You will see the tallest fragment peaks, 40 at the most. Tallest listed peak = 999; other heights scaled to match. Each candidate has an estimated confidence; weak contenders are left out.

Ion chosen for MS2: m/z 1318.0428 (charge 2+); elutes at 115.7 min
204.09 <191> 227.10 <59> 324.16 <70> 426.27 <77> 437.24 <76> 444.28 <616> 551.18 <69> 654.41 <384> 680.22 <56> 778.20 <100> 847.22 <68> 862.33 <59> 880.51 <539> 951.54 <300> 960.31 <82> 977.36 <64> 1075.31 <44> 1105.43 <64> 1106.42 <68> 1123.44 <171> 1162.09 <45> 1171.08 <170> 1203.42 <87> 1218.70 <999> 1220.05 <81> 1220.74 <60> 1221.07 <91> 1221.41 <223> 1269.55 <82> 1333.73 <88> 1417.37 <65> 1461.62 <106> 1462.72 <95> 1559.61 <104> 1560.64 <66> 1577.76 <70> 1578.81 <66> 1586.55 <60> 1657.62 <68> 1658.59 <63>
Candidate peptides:
1. KGS[Phospho]S[Phospho]EES[Phospho]LDEDPGLAPEPLPTVK | 85%
2. something unlisted | 15%
Modifications: phosphorylation on S3, phosphorylation on S4 and phosphorylation on S7; Elemental formula: C103H170N25O49P3; Calculated monoisotopic mass: 2634.0792 Da; Precursor error: -3.1 ppm; Backbone bonds with an ion: 7 of 22; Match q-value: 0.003; Precursor neutral mass: 2634.071 Da; Stretches of unproven order: K1-E6, S7-E10, P12-L14, P16-E17, P18-L19, P20-K23
Fragment matches: int(PE) 227.10; y4-H2O 426.27; int(PEPL) 437.24; y4 444.28; b5-H3PO4 551.18; y6 654.41; b6-H3PO4 680.22; b6 778.20; b7-H3PO4 847.22; y8 880.51; y9 951.54; b8-H3PO4 960.31; y12 1218.70; y13 1333.73; b11 1417.37; b14-H3PO4 1586.55

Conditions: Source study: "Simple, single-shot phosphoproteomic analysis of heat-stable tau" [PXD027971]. Species listed for the study: Macaca mulatta and Rattus norvegicus. Experimental condition: material: dorsolateral prefrontal cortex; time: 7 years of age; age group: young; extract: heat-stable fraction, TiO2 phosphopeptide enrichment. Digest: trypsin. The spectra were recorded on Q Exactive.